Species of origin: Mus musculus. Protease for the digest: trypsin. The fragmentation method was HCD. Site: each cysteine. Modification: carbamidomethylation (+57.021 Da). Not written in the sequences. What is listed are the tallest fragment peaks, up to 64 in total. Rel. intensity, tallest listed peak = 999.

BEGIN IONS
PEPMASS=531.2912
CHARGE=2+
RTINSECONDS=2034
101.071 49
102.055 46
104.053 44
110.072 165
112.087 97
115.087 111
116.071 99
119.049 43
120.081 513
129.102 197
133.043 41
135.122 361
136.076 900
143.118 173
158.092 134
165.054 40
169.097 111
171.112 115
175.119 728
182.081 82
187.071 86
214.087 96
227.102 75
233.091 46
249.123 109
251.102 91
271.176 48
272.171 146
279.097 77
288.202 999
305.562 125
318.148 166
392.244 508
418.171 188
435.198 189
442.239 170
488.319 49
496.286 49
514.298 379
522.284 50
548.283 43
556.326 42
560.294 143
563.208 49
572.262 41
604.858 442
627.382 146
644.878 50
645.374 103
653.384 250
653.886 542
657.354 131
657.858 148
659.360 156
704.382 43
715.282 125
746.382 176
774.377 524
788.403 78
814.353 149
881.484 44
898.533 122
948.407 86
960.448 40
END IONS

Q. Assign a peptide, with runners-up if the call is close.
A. YDRIPELR
Confidence in the match: confident
Alternatives: none

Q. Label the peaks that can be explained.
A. immonium E (102.06) | immonium R-NH3 (112.09) | immonium Y (136.08) | y1-NH3 (158.09) | y1 (175.12) | int(PE) (227.10) | a2 (251.10) | y2-NH3 (271.18) | b2 (279.10) | y2 (288.20) | y6^2+ (392.24) | b3-NH3 (418.17) | b3 (435.20) | y4-H2O (496.29) | y4 (514.30) | prec-H2O^2+ (522.28) | b4 (548.28) | y5 (627.38) | a6 (746.38) | b6 (774.38) | y7-NH3 (881.48)

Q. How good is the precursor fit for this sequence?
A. The error is +1.2 ppm relative to the theoretical m/z of 531.2905.

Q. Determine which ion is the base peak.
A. The identity of the m/z 288.202 peak is y2: the last 2 residues (LR), charge 1+.

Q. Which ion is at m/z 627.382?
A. That's y5 at m/z 627.382, in other words the last 5 residues (IPELR), charge 1+.